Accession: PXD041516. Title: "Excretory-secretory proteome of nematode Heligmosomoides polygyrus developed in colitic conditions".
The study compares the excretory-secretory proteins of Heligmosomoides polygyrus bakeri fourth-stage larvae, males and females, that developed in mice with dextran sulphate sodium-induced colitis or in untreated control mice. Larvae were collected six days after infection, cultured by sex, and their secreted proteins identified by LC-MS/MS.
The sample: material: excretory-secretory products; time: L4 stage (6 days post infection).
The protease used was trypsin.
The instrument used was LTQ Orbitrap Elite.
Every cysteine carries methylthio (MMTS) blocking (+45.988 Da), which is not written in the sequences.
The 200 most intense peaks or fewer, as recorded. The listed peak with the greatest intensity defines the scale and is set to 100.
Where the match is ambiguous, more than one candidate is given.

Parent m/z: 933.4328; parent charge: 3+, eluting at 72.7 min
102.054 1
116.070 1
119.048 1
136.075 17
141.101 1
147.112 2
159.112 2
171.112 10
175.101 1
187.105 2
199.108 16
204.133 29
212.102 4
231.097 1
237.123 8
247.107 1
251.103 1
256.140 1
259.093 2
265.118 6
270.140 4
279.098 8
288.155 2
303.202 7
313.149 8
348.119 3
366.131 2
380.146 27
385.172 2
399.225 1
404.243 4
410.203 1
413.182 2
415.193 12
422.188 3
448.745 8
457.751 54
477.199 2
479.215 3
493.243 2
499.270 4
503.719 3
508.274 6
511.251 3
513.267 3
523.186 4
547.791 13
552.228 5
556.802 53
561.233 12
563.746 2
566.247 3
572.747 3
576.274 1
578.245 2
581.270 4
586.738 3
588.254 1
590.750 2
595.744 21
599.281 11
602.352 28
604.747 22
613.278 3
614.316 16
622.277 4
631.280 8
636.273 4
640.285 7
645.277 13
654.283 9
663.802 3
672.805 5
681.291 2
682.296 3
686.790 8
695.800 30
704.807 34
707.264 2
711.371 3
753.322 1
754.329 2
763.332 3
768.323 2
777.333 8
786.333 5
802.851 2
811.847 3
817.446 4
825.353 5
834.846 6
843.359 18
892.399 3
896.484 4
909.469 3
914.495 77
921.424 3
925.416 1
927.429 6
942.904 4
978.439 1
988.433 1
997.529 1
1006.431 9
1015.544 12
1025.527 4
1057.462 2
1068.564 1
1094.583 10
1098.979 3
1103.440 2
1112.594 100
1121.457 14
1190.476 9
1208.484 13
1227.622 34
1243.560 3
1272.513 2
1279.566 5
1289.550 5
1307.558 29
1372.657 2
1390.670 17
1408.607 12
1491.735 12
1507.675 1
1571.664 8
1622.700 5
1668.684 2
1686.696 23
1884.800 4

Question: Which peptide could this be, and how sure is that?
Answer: EERPSPM[Oxidation]YDSVTYDPTPNTPTTVGK (prob. 0.99)

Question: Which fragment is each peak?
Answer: 102.054 [a1]; 136.075 [imm(Y)]; 147.112 [y1]; 171.112 [internal PT-CO]; 199.108 [internal PT]; 204.133 [y2]; 212.102 [internal PN]; 231.097 [a2]; 237.123 [internal TY-CO]; 247.107 [internal TY-H2O]; 251.103 [internal YD-CO]; 259.093 [b2]; 265.118 [internal TY]; 279.098 [internal YD]; 288.155 [internal SVT]; 303.202 [y3]; 313.149 [internal TPN]; 348.119 [internal YDS-H2O]; 366.131 [internal YDS]; 380.146 [internal TYD]; 399.225 [internal PTTV]; 410.203 [internal PTPN]; 413.182 [b7-H2O(2+)]; 415.193 [b3]; 422.188 [b7(2+)]; 448.745 [y9-H2O(2+)]; 457.751 [y9(2+)]; 477.199 [internal TYDP]; 479.215 [internal VTYD]; 499.270 [y10-H2O(2+)]; 503.719 [b8(2+)]; 508.274 [y10(2+)]; 511.251 [internal PTPNT]; 523.186 [internal PM[Oxidation]YD]; 547.791 [y11-H2O(2+)]; 552.228 [b9-H2O(2+)]; 556.802 [y11(2+)]; 561.233 [b9(2+)]; 581.270 [b5-H2O]; 595.744 [b10-H2O(2+)]; 599.281 [b5]; 602.352 [y6]; 604.747 [b10(2+)]; 614.316 [y12(2+)]; 645.277 [b11-H2O(2+)]; 654.283 [b11(2+)]; 695.800 [b12-H2O(2+)]; 704.807 [b12(2+)]; 777.333 [b13-H2O(2+)]; 786.333 [b13(2+)]; 817.446 [y8]; 825.353 [b7-H2O]; 834.846 [b14-H2O(2+)]; 843.359 [b7]; 896.484 [y9-H2O]; 914.495 [y9]; 927.429 [p-H2O(3+)]; 942.904 [b16(2+)]; 978.439 [a8]; 997.529 [y10-H2O]; 1006.431 [b8]; 1015.544 [y10]; 1057.462 [b9-CH4SO]; 1094.583 [y11-H2O]; 1098.979 [b19(2+)]; 1103.440 [b9-H2O]; 1112.594 [y11]; 1121.457 [b9]; 1190.476 [b10-H2O]; 1208.484 [b10]; 1227.622 [y12]; 1243.560 [b11-CH4SO]; 1279.566 [a11]; 1289.550 [b11-H2O]; 1307.558 [b11]; 1408.607 [b12]; 1491.735 [y14]; 1507.675 [b13-CH4SO]; 1571.664 [b13]; 1622.700 [b14-CH4SO]; 1668.684 [b14-H2O]; 1686.696 [b14]; 1884.800 [b16]

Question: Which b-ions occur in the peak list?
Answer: b2, b3, b5, b7, b8, b9, b10, b11, b12, b13, b14, b16 and b19.

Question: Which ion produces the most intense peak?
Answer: The annotation at m/z 1112.594 is y11, which stands for the last 11 residues (PTPNTPTTVGK), charge 1+.